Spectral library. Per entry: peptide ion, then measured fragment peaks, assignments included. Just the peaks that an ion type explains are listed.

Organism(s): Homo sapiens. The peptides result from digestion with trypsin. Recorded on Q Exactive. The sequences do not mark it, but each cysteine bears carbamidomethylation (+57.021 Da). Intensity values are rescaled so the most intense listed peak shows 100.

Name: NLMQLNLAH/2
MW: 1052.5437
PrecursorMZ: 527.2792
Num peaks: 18
156.077 18 y1+
200.140 47 a2+
209.104 2 y2-H2O+
211.107 1 b2-NH3+
228.135 21 b2+
242.150 2 internal-QL
260.107 8 internal-MQ
342.147 3 b3-NH3+
356.194 6 internal-QLN
359.174 14 b3+
373.192 4 internal-LMQ
454.242 20 y4+
487.235 9 b4+
567.326 39 y5+
600.314 16 b5+
678.359 50 y6-NH3+
695.385 24 y6+
826.423 100 y7+
Probability correct: 99%

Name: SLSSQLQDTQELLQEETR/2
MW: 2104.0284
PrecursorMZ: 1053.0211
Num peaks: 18
201.124 1 b2+
276.167 2 y2+
303.130 1 internal-SSQ
405.209 3 y3+
485.238 4 b5-H2O+
534.253 7 y4+
598.317 1 b6-H2O+
616.334 1 b6+
662.313 21 y5+
775.397 30 y6+
888.485 23 y7+
1017.518 27 y8+
1145.584 28 y9+
1246.631 53 y10+
1361.656 97 y11+
1471.696 42 y12-H2O+
1489.720 100 y12+
1602.807 77 y13+
Probability correct: 99%

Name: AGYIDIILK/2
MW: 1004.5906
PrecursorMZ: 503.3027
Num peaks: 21
130.086 2 y1-NH3+
136.076 30 Y immonium
147.113 4 y1+
193.097 4 internal-GY-CO
199.181 1 internal-II-CO
201.124 2 internal-ID-CO
221.093 2 internal-GY
227.176 2 internal-II
229.118 5 internal-ID
242.187 1 y2-H2O+
260.197 12 y2+
292.129 8 b3+
342.202 28 internal-IDI
373.281 11 y3+
392.182 6 internal-YID
449.202 8 internal-GYID
455.288 15 internal-IDII
486.366 15 y4+
601.391 87 y5+
714.476 100 y6+
934.564 35 y8+
Probability correct: 99%